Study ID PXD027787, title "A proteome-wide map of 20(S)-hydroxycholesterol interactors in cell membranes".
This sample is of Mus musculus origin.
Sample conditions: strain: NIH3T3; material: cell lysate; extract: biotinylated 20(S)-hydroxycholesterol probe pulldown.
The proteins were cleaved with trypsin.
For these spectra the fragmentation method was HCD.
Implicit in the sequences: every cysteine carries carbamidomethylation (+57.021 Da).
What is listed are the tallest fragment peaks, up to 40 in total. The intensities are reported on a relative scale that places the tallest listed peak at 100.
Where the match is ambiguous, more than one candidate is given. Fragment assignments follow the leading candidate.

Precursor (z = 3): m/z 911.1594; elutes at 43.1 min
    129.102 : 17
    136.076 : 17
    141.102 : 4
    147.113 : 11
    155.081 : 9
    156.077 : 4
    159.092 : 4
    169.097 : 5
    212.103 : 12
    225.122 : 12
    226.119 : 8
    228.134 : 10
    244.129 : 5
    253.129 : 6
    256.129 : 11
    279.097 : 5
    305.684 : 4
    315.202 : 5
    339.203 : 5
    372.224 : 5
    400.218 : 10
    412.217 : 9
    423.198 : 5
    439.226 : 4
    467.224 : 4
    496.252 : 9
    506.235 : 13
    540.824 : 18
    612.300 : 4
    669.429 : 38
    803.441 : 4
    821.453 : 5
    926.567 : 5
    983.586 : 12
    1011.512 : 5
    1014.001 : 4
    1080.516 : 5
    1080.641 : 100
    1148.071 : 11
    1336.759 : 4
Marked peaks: y1 +K at 147.113, y6 at 669.429, y9 +GSL at 926.567, y10 +G at 983.586, y11 +P at 1080.641, y11++ at 540.824, b3 +VSG at 244.129, b5 +VG at 400.218, y1-H2O at 129.102, b2-H2O at 169.097, b3-H2O at 226.119, b12-H2O at 1011.512, a5 at 372.224, int. GP at 155.081, int. GPG at 212.103, int. PGT at 256.129, int. LPQ at 339.203, int. PGGSL at 412.217, int. PGGPGT at 467.224
Possible identities: {"VSGVGVSGGVETVGPGGPGTPGGSLPQLALK": "low, 60%"}